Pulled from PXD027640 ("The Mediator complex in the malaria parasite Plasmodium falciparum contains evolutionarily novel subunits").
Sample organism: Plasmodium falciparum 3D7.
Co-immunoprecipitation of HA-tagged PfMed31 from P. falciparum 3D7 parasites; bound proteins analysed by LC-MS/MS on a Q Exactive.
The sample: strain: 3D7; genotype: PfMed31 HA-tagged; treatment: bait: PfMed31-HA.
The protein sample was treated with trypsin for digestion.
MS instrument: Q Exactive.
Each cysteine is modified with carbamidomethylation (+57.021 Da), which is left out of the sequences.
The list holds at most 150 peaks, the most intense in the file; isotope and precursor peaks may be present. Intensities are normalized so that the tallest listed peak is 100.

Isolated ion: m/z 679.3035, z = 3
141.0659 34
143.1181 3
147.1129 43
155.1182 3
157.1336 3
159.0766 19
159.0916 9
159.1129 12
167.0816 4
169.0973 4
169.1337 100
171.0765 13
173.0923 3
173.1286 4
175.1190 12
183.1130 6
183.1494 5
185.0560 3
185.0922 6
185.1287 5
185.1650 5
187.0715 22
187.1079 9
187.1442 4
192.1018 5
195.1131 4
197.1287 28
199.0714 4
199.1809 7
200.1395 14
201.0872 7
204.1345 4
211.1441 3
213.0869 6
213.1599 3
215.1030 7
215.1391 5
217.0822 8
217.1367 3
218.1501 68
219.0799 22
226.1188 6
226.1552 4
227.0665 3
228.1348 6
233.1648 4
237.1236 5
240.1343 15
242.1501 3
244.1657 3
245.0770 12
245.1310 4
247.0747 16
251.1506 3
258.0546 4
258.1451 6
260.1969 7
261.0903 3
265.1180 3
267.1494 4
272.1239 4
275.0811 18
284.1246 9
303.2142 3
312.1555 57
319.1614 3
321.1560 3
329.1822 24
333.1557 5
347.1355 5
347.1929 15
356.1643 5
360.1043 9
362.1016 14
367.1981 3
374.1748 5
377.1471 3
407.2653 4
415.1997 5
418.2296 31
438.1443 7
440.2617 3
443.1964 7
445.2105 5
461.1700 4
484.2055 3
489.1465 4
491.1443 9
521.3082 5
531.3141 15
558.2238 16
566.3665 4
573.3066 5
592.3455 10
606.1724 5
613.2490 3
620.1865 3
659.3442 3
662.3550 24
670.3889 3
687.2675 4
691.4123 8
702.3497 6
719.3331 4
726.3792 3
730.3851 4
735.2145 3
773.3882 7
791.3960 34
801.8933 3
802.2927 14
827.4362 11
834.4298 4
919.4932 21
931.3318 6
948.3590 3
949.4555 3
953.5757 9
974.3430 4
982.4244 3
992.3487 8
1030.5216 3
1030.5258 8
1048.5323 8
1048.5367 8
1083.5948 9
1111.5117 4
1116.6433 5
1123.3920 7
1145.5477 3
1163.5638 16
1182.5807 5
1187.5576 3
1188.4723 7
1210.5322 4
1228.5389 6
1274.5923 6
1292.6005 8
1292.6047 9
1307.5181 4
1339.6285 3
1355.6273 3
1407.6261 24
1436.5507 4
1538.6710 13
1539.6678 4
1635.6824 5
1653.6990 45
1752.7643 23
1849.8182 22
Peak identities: 147.1129 [y1] | 218.1501 [y2] | 347.1929 [y3] | 418.2296 [y4] | 531.3141 [y5] | 662.3550 [y6] | 791.3960 [y7] | 919.4932 [y8] | 1048.5323 [y9] | 1163.5638 [y10] | 1292.6047 [y11] | 1407.6261 [y12] | 1538.6710 [y13] | 1653.6990 [y14] | 1752.7643 [y15] | 1849.8182 [y16] | 187.0715 [b2] | 284.1246 [b3] | 200.1395 [y2-H2O] | 329.1822 [y3-H2O] | 773.3882 [y7-H2O] | 1030.5258 [y9-H2O] | 1145.5477 [y10-H2O] | 1274.5923 [y11-H2O] | 1635.6824 [y14-H2O] | 159.0766 [a2] | 157.1336 [int. LA-CO] | 169.1337 [int. PV-CO] | 173.0923 [int. AE-CO] | 185.0922 [int. DP-CO] | 185.1287 [int. LA] | 187.1079 [int. VD-CO] | 197.1287 [int. PV] | 201.0872 [int. AE] | 213.0869 [int. DP] | 215.1030 [int. VD] | 217.0822 [int. DE-CO] | 217.1367 [int. ML-CO] | 219.0799 [int. DM-CO] | 227.0665 [int. DE-H2O] | 240.1343 [int. EK-H2O] | 245.0770 [int. DE] | 245.1310 [int. ML] | 247.0747 [int. DM] | 258.1451 [int. EK] | 261.0903 [int. EM] | 272.1239 [int. AEA] | 312.1555 [int. DPV] | 356.1643 [int. EML-H2O] | 360.1043 [int. DED] | 362.1016 [int. DMD] | 374.1748 [int. EML] | 443.1964 [int. PVDM] | 445.2105 [int. EMLA] | 461.1700 [int. VDMD] | 489.1465 [int. DEDE] | 491.1443 [int. DMDE] | 558.2238 [int. PVDMD] | 687.2675 [int. PVDMDE] | 1539.6678 [y13 13C]
Peptide: ADPVDMDEDEKEMLAEAK (90%)
Modified residues: none | Theoretical neutral mass: 2034.8762 Da | Precursor error: +6.1 ppm | Bond coverage: 16 of 17 | Protein match: Pre-mRNA-splicing factor CEF1, putative (PF3D7_1033600, Q7KQL1) | Precursor neutral mass: 2034.889 Da
Likely also present: NCYTQVANFIK/2 at m/z 679.33, with 260.1969 [y2] | 275.0811 [b2] | 407.2653 [y3] | 438.1443 [b3] | 521.3082 [y4] | 592.3455 [y5] | 691.4123 [y6]